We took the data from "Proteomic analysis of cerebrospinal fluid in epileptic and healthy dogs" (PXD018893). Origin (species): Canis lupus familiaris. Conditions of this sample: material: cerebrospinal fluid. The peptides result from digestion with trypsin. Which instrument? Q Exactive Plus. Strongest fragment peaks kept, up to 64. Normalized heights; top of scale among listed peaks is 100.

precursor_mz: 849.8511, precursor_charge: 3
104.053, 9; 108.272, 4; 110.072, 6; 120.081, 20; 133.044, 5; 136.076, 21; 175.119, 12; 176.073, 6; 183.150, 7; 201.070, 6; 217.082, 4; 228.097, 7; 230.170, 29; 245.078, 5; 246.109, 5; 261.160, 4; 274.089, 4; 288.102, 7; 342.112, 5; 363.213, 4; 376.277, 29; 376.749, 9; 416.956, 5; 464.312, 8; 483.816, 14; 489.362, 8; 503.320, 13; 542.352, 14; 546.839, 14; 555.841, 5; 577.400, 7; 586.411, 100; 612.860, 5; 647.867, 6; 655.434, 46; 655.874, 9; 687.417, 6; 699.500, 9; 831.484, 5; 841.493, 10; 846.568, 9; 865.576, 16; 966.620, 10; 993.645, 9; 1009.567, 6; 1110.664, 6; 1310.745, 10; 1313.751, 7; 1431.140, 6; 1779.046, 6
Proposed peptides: {"(tmt)-IAQLPLTGSMSIIFFLPLK(tmt)": "99%"}
PTMs: a TMT 6/10/11-plex tag on the N-terminus and a TMT 6/10/11-plex tag on K19
Formula: C117[13C]8H205N23[15N]2O28S
Theoretical neutral mass: 2546.5316 Da
Error: -0.0 ppm
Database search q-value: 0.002
Order not shown by the fragments: I1-Q3, P5-L6, G8-S9, M10-I13
Interpreted peaks: {"immonium M": 104.05, "immonium F": 120.08, "int TGS-H2O": 228.10, "tag ion": 230.17, "int TGS": 246.11, "int IF": 261.16, "y1": 376.28, "y2": 489.36, "b3": 542.35, "y3": 586.41, "b4": 655.43, "y4": 699.50, "y5": 846.57, "b6": 865.58, "b7": 966.62, "y6": 993.65, "b9": 1110.66, "b11-H2O": 1310.75, "y14-NH3": 1779.05}